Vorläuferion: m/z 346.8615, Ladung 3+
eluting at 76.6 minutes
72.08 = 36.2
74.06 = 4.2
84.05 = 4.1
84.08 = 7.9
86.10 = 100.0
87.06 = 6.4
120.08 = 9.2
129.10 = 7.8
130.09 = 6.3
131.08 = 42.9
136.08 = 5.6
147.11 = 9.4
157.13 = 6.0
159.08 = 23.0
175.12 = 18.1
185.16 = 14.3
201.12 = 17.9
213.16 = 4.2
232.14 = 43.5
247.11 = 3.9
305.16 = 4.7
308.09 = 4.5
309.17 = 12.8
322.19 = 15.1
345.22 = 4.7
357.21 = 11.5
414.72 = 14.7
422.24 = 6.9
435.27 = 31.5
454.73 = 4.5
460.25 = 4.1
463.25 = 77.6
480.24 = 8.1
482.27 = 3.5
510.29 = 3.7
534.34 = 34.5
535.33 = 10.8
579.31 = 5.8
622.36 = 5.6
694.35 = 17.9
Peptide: IPDRLPDGR
Certainty: 0.50
Alternative assignments: LPDRLPDGR (prob. 0.50)
Neutral mass: 1037.563 Da
Ion assignments for the first candidate:
  86.10 imm(L/I)
  175.12 y1
  232.14 y2
  309.17 y8+++
  357.21 y6++
  414.72 y7++
  454.73 y8-NH3++
  463.25 y8++
  482.27 b4
  694.35 int. PDRLPD

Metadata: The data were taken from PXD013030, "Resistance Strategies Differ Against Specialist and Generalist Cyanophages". Digestion: trypsin. The spectra come from Q Exactive, and fragmentation was by HCD.